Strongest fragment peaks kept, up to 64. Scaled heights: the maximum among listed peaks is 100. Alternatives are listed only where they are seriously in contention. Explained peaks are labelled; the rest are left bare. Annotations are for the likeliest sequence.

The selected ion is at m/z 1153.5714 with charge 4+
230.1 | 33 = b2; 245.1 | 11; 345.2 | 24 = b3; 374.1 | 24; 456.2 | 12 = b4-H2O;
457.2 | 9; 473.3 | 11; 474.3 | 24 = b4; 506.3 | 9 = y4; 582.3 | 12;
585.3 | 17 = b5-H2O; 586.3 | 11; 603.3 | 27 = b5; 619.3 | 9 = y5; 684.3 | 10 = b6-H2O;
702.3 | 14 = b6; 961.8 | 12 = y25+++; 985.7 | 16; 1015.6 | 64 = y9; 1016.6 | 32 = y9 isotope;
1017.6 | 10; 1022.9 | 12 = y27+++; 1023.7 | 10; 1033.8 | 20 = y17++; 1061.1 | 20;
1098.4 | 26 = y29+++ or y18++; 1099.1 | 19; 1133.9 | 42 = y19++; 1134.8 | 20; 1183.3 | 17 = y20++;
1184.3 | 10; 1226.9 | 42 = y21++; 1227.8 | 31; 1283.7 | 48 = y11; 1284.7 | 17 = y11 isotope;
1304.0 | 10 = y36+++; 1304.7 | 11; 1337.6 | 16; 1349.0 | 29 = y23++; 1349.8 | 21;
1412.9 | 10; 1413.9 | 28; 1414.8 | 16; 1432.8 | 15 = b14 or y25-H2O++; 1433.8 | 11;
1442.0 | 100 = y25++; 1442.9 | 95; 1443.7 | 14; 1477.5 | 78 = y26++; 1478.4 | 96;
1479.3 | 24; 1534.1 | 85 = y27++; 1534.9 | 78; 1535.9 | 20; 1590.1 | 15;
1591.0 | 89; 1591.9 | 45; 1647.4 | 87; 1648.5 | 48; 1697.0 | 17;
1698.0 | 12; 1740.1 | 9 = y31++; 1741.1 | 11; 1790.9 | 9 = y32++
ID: TQDEEVGDGTTSVIILAGEMLSVAEHFLEQQMHPTVVISAYR[Label:13C(6)15N(4)]
Confidence: 99%
Modifications: a heavy SILAC label on R42 | Chemical formula: C194[13C]6H318N48[15N]4O68S2 | Theoretical neutral mass: 4610.2548 Da | Precursor mass error: +0.4 ppm | Share of listed intensity explained: 46% | Backbone bonds with an ion: 19 of 41 | Taxon: Homo sapiens | Stretches of unproven order: T1-Q2, G7-T10, S12-I15, G18-E19, M20-L21, A24-E25, H26-Q31, M32-H33, P34-V37, S39-R42

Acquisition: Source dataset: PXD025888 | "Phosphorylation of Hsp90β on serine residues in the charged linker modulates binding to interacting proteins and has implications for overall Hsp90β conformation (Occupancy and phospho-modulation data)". Source species: Homo sapiens. Acquisition was done on Orbitrap Fusion. MS2 resolution: low (0.5 m/z tolerance).